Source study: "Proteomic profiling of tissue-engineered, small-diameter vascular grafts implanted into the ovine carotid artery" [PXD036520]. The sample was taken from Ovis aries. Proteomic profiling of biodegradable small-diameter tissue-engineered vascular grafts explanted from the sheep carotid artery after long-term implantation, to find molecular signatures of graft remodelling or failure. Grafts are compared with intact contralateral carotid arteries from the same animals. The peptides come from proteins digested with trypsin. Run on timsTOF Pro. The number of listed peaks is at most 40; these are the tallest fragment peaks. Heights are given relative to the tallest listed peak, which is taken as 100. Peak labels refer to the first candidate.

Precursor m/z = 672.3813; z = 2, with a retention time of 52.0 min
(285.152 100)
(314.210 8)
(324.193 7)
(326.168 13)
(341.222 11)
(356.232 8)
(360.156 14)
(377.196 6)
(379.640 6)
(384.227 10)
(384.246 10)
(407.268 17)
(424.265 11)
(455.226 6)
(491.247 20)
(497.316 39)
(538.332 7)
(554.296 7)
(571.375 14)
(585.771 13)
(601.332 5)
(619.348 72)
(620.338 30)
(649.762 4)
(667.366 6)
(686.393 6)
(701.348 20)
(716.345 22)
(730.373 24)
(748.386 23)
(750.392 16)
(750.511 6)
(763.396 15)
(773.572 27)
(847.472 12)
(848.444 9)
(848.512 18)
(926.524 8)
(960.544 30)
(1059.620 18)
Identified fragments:
407.268 → y(3)
619.348 → y(5)
748.386 → y(6)
847.472 → y(7)
960.544 → y(8)
1059.620 → y(9)
285.152 → b(2)
384.227 → b(3)
497.316 → b(4)
601.332 → y(5)-H2O
730.373 → y(6)-H2O
356.232 → a(3)
341.222 → internal QVL
Best candidate: [+43.0058]-IQVLVEPDLFK 0.90
Modifications: carbamylation on the N-terminus
Formula: C63H102N14O18
Monoisotopic mass: 1342.7497 Da
Explained intensity: 53%
Bond coverage: 6 of 10
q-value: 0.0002
Source protein: Galectin 3 (LGALS3, A0AC11BWA1)
Species: Ovis aries
Order not fixed by the main ion series: I1-Q2, P7-D8, L9-K11